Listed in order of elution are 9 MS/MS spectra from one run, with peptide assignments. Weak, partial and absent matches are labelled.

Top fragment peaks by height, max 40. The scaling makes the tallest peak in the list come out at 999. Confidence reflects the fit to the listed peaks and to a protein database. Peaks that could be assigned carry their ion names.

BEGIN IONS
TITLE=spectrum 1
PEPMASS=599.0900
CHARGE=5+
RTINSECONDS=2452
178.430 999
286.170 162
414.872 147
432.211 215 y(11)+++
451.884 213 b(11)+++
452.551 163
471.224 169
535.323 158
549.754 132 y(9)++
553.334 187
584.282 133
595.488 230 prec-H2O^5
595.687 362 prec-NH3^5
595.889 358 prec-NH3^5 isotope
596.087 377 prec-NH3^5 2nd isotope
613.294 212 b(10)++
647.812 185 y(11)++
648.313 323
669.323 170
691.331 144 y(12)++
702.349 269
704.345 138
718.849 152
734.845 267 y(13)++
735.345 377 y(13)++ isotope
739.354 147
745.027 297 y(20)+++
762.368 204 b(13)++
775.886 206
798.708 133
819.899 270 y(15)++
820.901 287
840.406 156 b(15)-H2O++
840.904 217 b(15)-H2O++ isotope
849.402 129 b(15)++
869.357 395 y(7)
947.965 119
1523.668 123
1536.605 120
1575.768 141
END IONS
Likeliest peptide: HKVYAC(cam)EVTHQGLSSPVTKSFNRGEC(cam) 90%
Precursor mass error: +0.3 ppm | Explained intensity: 52% | Residues whose order the peaks leave open: H1-C6, E7-H10, G12-L13, P16-V17, T18-K19, S20-C26

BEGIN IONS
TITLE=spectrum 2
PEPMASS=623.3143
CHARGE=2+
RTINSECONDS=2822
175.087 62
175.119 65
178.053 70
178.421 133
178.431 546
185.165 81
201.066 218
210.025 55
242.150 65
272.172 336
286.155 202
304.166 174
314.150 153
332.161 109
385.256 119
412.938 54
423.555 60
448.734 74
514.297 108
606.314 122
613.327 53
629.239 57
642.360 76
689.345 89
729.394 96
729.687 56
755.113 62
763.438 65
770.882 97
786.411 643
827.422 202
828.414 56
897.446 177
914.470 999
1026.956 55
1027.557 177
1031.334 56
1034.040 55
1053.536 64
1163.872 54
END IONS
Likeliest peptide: unidentified

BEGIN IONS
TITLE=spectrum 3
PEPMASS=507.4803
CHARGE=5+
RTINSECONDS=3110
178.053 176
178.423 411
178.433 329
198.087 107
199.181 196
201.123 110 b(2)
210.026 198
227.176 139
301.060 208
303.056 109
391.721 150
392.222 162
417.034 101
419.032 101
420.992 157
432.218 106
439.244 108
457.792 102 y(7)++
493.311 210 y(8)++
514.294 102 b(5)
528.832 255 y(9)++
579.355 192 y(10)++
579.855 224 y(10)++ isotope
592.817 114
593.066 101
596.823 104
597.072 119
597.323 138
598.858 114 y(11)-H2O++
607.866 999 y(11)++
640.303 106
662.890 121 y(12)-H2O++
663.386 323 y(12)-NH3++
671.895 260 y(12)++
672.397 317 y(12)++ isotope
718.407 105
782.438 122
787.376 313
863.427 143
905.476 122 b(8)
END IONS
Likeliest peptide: ISQKGLDYASQQGTAALQKELKR 90%
Precursor mass error: -0.3 ppm | Explained intensity: 46% | Residues whose order the peaks leave open: I1-S2, Q3-G5, L6-Y8, A9-Q11, L17-R23

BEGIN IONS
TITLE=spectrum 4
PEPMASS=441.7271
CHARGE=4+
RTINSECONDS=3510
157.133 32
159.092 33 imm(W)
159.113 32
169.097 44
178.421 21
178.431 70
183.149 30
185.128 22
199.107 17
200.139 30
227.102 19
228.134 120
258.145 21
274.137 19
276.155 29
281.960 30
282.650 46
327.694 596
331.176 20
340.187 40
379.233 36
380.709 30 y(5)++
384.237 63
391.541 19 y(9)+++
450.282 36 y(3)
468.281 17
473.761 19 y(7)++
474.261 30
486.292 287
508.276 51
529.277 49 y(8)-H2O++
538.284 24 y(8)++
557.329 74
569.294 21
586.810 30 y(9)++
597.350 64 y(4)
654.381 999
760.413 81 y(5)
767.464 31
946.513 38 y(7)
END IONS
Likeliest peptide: YKNWPESVYFFKR 90%
Precursor mass error: -2.2 ppm | Explained intensity: 13% | Residues whose order the peaks leave open: Y1-W4, S7-V8, F11-R13

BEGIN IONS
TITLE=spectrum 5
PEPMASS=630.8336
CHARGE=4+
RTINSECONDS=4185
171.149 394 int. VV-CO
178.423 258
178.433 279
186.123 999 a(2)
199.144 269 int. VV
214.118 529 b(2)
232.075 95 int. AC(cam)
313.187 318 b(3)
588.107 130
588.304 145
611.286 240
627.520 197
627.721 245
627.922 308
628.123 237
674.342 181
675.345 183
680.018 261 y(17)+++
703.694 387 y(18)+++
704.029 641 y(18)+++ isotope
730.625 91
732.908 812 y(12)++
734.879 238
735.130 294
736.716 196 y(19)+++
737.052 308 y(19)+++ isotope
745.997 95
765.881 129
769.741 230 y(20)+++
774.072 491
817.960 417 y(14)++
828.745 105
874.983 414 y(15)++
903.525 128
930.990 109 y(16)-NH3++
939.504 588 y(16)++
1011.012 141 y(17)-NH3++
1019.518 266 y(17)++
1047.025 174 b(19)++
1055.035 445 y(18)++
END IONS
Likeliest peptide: NVVVAC(cam)ENGLPVHLDQSIFRRP 90%
Precursor mass error: -0.6 ppm | Explained intensity: 67% | Residues whose order the peaks leave open: N1-V2, G9-L10, P11-F19, R20-P22

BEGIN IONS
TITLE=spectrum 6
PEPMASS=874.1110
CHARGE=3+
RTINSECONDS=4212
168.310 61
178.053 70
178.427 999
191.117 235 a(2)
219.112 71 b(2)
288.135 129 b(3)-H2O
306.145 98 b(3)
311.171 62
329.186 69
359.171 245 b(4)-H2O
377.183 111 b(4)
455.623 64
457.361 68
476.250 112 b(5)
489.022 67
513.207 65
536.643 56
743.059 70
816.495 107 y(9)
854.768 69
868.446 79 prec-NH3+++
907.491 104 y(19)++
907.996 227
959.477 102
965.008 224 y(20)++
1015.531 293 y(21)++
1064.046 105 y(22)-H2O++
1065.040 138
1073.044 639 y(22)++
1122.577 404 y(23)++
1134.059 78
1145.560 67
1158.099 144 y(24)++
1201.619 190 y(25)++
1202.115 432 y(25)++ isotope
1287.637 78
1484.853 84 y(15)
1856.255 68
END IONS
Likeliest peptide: AFSAVDTDGNGTINAQELGAALKATGK 90%
Precursor mass error: -1.1 ppm | Explained intensity: 61% | Residues whose order the peaks leave open: A1-F2, G9-T12, I13-L18, G19-K27

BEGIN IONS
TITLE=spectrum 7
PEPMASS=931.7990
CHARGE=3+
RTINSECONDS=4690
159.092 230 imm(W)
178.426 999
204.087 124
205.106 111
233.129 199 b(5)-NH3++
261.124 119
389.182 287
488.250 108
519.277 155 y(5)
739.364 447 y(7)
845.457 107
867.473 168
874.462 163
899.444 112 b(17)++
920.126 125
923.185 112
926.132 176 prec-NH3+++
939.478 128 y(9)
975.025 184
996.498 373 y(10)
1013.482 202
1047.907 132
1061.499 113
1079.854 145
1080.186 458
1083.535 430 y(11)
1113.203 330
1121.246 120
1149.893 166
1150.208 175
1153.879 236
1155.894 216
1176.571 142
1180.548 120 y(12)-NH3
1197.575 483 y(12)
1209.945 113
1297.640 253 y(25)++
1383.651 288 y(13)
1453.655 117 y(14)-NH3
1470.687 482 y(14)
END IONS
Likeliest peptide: QAPGKGLEWVSGISWNSGSIGYADSVK 90%
Precursor mass error: -0.6 ppm | Explained intensity: 44% | Residues whose order the peaks leave open: Q1-A2, P3-I13, S19-I20, G21-Y22, A23-K27

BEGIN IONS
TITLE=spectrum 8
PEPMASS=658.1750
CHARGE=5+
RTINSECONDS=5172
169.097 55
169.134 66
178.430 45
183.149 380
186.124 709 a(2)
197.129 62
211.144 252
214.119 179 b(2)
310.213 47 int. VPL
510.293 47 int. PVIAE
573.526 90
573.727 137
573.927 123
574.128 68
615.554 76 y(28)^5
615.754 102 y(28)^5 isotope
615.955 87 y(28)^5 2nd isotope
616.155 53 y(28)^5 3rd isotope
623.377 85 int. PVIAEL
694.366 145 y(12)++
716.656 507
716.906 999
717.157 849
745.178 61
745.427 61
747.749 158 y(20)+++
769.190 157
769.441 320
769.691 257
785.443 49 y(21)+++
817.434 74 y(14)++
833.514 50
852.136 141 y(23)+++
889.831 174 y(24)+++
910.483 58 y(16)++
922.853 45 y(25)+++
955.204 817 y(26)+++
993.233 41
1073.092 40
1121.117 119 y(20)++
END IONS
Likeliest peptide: NVPLPVIAELPPKVSVFVPPRDGFFGNPRK 90%
Precursor mass error: -0.1 ppm | Explained intensity: 41% | Residues whose order the peaks leave open: N1-V2, P3-L4, A8-E9, P11-V14, S15-V16, F17-V18, P19-K30

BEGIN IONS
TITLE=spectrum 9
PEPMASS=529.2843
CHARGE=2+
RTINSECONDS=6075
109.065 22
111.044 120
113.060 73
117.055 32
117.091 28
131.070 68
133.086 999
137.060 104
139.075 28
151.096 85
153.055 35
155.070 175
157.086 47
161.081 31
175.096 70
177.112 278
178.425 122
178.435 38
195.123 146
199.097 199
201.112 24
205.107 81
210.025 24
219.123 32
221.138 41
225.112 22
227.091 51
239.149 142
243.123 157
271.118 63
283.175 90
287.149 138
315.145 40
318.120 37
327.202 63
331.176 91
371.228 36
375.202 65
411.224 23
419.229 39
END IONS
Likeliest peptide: unidentified

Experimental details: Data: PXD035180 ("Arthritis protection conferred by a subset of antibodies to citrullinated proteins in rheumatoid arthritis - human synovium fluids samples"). The origin of the sample is Homo sapiens. The sample: material: synovial fluid, immunoprecipitated; clinical group: rheumatoid arthritis. Digested with trypsin. How were the spectra acquired? On Orbitrap Fusion Lumos, using HCD.